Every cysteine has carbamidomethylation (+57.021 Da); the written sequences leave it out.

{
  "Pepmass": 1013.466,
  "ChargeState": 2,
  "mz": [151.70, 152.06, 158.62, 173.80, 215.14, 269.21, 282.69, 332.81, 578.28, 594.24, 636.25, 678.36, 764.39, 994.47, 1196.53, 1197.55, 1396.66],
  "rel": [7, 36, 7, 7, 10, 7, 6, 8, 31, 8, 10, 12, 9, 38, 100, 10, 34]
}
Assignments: 578.28 (y6), 764.39 (y8 +SV), 994.47 (y10 +ET), 1196.53 (y12 +SD), 1396.66 (y14 +SL), 215.14 (a2)
Best candidate: EIGDSQSLSDETSVGTTSGR (0.90)
Modifications: none | Molecular formula: C79H132N24O38 | Theoretical neutral mass: 2024.9134 Da | Matched intensity: 65% | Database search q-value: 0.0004 | Source protein: Laminin subunit alpha lam-3 (lam-3, G5ECE3) | Precursor neutral mass: 2024.917 Da

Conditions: The specimen is from Caenorhabditis elegans. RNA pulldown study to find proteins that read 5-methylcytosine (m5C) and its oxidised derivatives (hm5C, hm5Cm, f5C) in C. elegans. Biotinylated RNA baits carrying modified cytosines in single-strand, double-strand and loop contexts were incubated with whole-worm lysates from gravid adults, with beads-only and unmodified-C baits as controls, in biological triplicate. Sample conditions: material: whole worm lysate, RNA bait pulldown; time: gravid adult; medium: NGM plates with E. coli HB101. Cleaved with trypsin. MS used: Q Exactive. Charge deconvolution was applied to those fragments whose charge was readable.